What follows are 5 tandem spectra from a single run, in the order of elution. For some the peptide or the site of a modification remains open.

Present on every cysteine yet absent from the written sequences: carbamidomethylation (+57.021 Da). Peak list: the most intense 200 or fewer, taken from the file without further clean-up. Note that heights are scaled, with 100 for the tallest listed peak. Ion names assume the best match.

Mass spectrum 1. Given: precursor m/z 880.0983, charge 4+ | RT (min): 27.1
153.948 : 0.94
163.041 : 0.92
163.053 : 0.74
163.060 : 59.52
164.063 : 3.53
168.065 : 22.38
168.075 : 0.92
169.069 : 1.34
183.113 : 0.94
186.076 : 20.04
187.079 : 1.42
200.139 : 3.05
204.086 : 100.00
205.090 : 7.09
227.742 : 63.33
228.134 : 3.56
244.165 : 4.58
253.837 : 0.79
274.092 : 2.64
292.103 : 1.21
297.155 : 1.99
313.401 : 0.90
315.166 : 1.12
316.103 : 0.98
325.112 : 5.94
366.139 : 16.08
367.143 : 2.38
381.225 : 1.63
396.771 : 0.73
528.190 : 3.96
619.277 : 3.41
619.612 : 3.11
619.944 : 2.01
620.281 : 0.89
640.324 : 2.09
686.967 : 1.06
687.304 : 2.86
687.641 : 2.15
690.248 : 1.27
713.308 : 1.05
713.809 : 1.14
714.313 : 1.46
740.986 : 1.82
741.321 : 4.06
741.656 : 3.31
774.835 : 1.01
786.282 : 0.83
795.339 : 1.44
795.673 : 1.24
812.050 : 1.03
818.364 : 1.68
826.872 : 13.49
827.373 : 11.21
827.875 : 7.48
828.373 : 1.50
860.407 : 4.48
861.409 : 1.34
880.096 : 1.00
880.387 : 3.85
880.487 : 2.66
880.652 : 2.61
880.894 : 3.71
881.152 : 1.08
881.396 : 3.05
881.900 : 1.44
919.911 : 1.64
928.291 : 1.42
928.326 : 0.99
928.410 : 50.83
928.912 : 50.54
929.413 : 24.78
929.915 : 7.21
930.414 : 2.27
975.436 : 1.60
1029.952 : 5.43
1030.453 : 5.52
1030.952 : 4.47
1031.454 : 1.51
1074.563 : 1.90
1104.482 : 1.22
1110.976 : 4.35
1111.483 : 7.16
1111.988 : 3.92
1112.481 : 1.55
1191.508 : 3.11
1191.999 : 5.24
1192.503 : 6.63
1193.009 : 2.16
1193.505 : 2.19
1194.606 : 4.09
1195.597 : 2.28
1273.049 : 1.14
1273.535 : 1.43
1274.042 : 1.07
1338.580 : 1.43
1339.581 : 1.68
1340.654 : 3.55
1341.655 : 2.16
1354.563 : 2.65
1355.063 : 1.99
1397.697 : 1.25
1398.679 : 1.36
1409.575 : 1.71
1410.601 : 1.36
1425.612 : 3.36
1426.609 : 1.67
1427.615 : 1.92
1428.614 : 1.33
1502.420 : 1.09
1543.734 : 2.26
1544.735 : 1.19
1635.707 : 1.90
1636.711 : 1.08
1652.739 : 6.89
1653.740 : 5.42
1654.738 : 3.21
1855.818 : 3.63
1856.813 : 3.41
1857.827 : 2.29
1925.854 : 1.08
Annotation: 244.165 y2 +PK, 381.225 y3 +H, 640.324 y5 +QM, 860.407 y7 +GY, 975.436 y8 +D, 1104.482 y9 +E, 1191.508 y10 +S, 1338.580 y11 +F, 1425.612 y12 +S, 713.308 y12^2, 228.134 b2 +NL, 315.166 b3 +S, 1409.575 b12, 297.155 b3-18, 200.139 a2, 168.065 HexNAc-2H2O oxonium, 186.076 HexNAc-H2O oxonium, 204.086 HexNAc oxonium, 366.139 HexHexNAc oxonium, 528.190 Hex2HexNAc oxonium, 619.277 Y1^3, 686.967 Y2^3, 740.986 Y3^3, 826.872 Y0^2, 928.410 Y1^2, 1029.952 Y2^2, 1110.976 Y3^2, 1191.999 Y4^2, 1652.739 Y0, 1855.818 Y1, 880.096 parent^4, 169.069 HexNAc-2H2O oxonium 13C, 187.079 HexNAc-H2O oxonium 13C, 205.090 HexNAc oxonium 13C, 367.143 HexHexNAc oxonium 13C, 619.612 Y1^3 13C, 619.944 Y1^3 13C2, 620.281 Y1^3 13C3, 713.809 y12^2 13C, 714.313 y12^2 13C2, 741.321 Y3^3 13C, 741.656 Y3^3 13C2, 827.373 Y0^2 13C, 827.875 Y0^2 13C2, 828.373 Y0^2 13C3, 861.409 y7 13C, 928.912 Y1^2 13C, 929.413 Y1^2 13C2, 929.915 Y1^2 13C3, 1030.453 Y2^2 13C, 1030.952 Y2^2 13C2, 1031.454 Y2^2 13C3, 1111.483 Y3^2 13C, 1111.988 Y3^2 13C2, 1112.481 Y3^2 13C3, 1192.503 Y4^2 13C, 1193.009 Y4^2 13C2, 1193.505 Y4^2 13C3, 1339.581 y11 13C, 1426.609 y12 13C, 1427.615 y12 13C2, 1428.614 y12 13C3, 1653.740 Y0 13C, 1654.738 Y0 13C2, 1856.813 Y1 13C, 1857.827 Y1 13C2
First choice: NLSFSEDGYQMHPK, glycosylated (about 1865 Da of glycan, composition uncertain)
Estimated probability: 90%
Measured neutral mass: 3516.364 Da

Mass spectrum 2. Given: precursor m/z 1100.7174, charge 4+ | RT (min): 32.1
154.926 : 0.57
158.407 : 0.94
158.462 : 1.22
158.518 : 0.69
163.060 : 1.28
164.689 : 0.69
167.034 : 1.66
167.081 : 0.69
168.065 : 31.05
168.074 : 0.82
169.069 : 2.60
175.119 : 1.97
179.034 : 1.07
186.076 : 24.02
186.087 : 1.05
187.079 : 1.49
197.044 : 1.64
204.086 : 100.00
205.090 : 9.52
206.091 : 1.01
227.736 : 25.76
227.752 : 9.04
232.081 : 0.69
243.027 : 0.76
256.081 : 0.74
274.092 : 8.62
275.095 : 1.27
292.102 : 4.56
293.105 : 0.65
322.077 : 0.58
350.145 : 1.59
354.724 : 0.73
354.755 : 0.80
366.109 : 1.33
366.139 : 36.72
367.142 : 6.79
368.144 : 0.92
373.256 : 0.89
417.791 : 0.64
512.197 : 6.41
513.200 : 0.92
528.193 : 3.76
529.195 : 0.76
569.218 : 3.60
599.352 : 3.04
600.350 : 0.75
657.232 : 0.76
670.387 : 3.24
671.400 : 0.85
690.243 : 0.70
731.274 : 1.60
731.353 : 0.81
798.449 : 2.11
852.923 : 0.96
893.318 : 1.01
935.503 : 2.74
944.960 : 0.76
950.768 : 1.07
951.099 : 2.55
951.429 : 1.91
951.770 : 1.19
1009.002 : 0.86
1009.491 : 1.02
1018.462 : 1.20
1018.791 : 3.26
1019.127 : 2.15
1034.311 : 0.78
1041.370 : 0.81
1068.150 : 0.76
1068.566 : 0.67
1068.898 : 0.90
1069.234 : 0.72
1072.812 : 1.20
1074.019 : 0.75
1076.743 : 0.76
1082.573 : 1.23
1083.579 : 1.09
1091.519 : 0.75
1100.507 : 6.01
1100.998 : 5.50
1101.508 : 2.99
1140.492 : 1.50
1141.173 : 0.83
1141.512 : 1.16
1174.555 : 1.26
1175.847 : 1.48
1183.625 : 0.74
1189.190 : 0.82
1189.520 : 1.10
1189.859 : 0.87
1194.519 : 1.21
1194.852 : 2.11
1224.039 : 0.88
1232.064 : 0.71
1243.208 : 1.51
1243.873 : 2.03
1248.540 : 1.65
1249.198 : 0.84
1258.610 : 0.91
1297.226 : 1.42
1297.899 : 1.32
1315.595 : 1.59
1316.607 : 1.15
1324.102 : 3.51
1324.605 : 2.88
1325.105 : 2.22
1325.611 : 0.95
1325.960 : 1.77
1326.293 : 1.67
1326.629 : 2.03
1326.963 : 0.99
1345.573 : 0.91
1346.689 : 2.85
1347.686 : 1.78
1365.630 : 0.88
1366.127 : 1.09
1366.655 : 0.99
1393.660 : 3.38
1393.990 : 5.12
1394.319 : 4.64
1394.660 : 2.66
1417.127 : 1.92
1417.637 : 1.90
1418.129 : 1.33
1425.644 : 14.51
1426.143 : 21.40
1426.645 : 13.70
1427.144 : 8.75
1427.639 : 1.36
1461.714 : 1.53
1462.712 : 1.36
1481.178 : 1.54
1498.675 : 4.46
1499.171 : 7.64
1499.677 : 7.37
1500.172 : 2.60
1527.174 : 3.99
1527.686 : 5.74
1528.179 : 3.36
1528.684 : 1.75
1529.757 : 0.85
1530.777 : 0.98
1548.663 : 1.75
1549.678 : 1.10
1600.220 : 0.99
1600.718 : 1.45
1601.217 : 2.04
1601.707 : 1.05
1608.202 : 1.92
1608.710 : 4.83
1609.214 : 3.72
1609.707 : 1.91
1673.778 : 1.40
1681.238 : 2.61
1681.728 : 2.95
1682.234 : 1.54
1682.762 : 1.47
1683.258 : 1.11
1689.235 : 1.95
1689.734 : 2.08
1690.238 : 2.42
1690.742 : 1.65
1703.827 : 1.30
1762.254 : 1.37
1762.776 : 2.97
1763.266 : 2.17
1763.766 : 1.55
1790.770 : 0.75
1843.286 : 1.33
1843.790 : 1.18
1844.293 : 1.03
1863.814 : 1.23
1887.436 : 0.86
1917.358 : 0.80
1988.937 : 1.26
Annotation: 175.119 y1 +R, 599.352 y5, 670.387 y6 +A, 798.449 y7 +Q, 935.503 y8 +H, 1082.573 y9 +F, 1346.689 y11 +YT, 1461.714 y12 +D, 1703.827 y14 +EI, 186.087 b2 +AN, 168.065 HexNAc-2H2O oxonium, 186.076 HexNAc-H2O oxonium, 204.086 HexNAc oxonium, 366.139 HexHexNAc oxonium, 512.197 HexHexNAcFuc oxonium, 528.193 Hex2HexNAc oxonium, 950.768 Y1^3, 1018.462 Y2^3, 1324.102 Y0^2, 1425.644 Y1^2, 1498.675 Y1+Fuc^2, 1527.174 Y2^2, 1608.202 Y3^2, 1689.235 Y4^2, 169.069 HexNAc-2H2O oxonium 13C, 187.079 HexNAc-H2O oxonium 13C, 205.090 HexNAc oxonium 13C, 206.091 HexNAc oxonium 13C2, 367.142 HexHexNAc oxonium 13C, 368.144 HexHexNAc oxonium 13C2, 513.200 HexHexNAcFuc oxonium 13C, 529.195 Hex2HexNAc oxonium 13C, 600.350 y5 13C, 951.099 Y1^3 13C, 951.429 Y1^3 13C2, 951.770 Y1^3 13C3, 1018.791 Y2^3 13C, 1019.127 Y2^3 13C2, 1083.579 y9 13C, 1324.605 Y0^2 13C, 1325.105 Y0^2 13C2, 1325.611 Y0^2 13C3, 1347.686 y11 13C, 1426.143 Y1^2 13C, 1426.645 Y1^2 13C2, 1427.144 Y1^2 13C3, 1462.712 y12 13C, 1499.171 Y1+Fuc^2 13C, 1499.677 Y1+Fuc^2 13C2, 1500.172 Y1+Fuc^2 13C3, 1527.686 Y2^2 13C, 1528.179 Y2^2 13C2, 1528.684 Y2^2 13C3, 1608.710 Y3^2 13C, 1609.214 Y3^2 13C2, 1609.707 Y3^2 13C3, 1689.734 Y4^2 13C, 1690.238 Y4^2 13C2, 1690.742 Y4^2 13C3
First choice: ANDSDQGANAEIDYTFHQAPEVVR, glycosylated (about 1753 Da of glycan, composition uncertain)
Estimated probability: 90%
Measured neutral mass: 4398.840 Da

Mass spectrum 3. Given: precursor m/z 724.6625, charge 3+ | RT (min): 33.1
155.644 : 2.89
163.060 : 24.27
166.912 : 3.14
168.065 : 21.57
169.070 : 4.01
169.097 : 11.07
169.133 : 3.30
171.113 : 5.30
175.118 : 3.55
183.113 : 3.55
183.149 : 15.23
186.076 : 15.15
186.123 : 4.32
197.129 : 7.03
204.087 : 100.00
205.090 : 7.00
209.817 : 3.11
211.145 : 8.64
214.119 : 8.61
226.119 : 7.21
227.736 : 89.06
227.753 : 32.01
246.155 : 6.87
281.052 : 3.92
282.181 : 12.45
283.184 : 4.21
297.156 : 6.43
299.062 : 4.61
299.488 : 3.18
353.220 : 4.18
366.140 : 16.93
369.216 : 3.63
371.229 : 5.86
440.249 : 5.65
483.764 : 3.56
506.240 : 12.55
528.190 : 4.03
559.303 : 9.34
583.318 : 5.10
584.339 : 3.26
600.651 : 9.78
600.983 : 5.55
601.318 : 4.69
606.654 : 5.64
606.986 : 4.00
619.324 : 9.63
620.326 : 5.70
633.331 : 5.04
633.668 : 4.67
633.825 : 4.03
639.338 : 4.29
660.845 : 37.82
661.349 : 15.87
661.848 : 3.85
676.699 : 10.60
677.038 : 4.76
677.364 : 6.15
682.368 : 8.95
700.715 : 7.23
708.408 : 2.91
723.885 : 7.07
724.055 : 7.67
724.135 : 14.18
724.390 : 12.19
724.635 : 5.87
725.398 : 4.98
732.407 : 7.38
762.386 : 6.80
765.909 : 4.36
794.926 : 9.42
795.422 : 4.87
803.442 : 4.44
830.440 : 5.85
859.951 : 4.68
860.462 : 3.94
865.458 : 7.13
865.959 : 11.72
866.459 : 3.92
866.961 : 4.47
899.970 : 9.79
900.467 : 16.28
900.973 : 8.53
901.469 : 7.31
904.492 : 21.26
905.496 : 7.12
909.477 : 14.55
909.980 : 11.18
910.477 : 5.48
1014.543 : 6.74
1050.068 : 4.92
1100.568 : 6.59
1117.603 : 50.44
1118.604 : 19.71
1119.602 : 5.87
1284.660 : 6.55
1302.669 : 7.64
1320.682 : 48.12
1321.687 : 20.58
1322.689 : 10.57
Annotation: 175.118 y1 +R, 246.155 y2 +A, 506.240 y4 +ME, 619.324 y5 +L, 732.407 y6 +L, 803.442 y7 +A, 904.492 y8 +T, 214.119 b2 +NV, 297.156 b3-18, 186.123 a2, 168.065 HexNAc-2H2O oxonium, 186.076 HexNAc-H2O oxonium, 204.087 HexNAc oxonium, 366.140 HexHexNAc oxonium, 528.190 Hex2HexNAc oxonium, 559.303 Y0^2, 660.845 Y1^2, 762.386 Y2^2, 1117.603 Y0, 1320.682 Y1, 169.070 HexNAc-2H2O oxonium 13C, 205.090 HexNAc oxonium 13C, 620.326 y5 13C, 661.349 Y1^2 13C, 661.848 Y1^2 13C2, 905.496 y8 13C, 1118.604 Y0 13C, 1119.602 Y0 13C2, 1321.687 Y1 13C, 1322.689 Y1 13C2
First choice: N[+1054.3700]VTALLMEAR
Estimated probability: 90%
Molecular formula: C87H150N16O45S
Intensity explained: 46%
Measured neutral mass: 2170.966 Da

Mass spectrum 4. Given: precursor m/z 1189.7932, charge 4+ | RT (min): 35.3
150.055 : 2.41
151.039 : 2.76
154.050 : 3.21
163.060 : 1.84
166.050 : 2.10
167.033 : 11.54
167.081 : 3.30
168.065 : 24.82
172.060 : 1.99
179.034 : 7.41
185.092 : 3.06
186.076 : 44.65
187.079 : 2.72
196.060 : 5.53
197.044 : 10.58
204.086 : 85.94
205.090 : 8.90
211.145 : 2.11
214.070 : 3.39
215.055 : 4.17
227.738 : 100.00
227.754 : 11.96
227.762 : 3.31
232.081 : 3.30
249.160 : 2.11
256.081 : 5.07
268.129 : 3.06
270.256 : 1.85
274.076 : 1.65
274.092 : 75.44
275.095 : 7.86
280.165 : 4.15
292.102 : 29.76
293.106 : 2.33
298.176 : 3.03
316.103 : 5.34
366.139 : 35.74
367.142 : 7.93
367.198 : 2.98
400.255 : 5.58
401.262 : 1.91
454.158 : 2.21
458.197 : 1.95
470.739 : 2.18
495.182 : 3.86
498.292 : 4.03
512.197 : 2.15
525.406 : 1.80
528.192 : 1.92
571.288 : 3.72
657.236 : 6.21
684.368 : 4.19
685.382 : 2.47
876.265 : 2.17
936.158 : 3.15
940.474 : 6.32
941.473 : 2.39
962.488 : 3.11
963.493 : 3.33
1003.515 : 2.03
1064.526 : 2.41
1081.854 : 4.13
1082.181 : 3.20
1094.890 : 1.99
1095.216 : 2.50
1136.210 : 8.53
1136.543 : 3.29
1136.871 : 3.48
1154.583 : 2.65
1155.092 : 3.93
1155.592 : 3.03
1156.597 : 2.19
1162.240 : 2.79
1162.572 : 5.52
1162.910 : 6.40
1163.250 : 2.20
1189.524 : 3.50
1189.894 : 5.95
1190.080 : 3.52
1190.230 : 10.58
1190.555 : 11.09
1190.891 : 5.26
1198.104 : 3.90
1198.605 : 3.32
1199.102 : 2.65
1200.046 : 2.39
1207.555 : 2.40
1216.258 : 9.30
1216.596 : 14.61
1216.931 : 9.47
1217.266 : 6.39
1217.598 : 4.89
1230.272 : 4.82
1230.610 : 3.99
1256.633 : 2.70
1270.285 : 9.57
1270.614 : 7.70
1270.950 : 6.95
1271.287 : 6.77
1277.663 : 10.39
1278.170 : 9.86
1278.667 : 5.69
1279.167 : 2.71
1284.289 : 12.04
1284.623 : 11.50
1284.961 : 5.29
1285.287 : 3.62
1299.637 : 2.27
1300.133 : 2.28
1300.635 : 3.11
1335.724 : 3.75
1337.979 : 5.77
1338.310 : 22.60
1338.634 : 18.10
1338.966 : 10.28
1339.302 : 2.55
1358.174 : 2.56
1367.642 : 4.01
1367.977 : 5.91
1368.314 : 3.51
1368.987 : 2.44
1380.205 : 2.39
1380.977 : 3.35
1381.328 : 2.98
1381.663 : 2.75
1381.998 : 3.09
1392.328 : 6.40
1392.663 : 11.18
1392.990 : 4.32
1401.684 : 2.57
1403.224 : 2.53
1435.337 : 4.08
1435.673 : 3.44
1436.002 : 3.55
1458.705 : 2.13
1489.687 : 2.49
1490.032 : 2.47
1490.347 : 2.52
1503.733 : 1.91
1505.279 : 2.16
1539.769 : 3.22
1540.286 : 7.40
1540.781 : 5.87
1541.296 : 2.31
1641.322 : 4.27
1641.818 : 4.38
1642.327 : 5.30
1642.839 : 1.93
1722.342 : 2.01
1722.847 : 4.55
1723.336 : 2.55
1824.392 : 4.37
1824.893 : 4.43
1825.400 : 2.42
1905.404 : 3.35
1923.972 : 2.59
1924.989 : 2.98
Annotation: nothing assigned
First choice: no confident match
Measured neutral mass: 4755.144 Da

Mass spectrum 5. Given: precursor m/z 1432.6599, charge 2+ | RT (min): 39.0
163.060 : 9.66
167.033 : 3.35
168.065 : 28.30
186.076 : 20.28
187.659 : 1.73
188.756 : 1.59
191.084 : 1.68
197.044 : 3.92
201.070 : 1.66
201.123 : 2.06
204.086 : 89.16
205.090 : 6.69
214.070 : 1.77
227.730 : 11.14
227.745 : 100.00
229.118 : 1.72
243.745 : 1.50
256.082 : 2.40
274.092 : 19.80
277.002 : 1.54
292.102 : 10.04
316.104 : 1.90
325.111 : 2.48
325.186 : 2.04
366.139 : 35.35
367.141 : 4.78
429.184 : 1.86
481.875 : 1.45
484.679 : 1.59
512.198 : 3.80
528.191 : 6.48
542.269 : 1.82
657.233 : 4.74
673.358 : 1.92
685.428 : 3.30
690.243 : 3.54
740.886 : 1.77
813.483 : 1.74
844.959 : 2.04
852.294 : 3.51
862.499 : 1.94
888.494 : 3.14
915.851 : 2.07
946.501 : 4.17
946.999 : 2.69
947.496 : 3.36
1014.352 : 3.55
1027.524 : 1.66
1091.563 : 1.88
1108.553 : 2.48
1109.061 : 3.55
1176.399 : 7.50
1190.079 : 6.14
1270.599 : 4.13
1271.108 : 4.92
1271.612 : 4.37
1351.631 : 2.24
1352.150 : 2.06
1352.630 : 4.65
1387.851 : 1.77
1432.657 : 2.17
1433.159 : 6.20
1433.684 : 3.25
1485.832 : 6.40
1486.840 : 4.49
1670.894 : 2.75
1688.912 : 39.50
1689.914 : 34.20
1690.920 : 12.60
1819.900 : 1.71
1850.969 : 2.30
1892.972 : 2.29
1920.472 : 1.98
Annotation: 685.428 y6, 813.483 y7 +Q, 229.118 b2 +EV, 673.358 b6, 429.184 b4-18, 542.269 b5-18, 1108.553 b10-17, 201.123 a2, 168.065 HexNAc-2H2O oxonium, 186.076 HexNAc-H2O oxonium, 204.086 HexNAc oxonium, 366.139 HexHexNAc oxonium, 528.191 Hex2HexNAc oxonium, 844.959 Y1^2, 946.501 Y2^2, 1027.524 Y3^2, 1485.832 Y0, 1688.912 Y1, 1432.657 parent^2, 325.186 PLN internal, 205.090 HexNAc oxonium 13C, 367.141 HexHexNAc oxonium 13C, 946.999 Y2^2 13C, 947.496 Y2^2 13C2, 1433.159 parent^2 13C, 1486.840 Y0 13C, 1689.914 Y1 13C, 1690.920 Y1 13C2
First choice: EVMSLLQPLNITK carrying about 1378 Da of N-glycan of unsettled composition
Estimated probability: 90%
Measured neutral mass: 2863.305 Da

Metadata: Digestion enzyme: trypsin. The fragments were produced by HCD.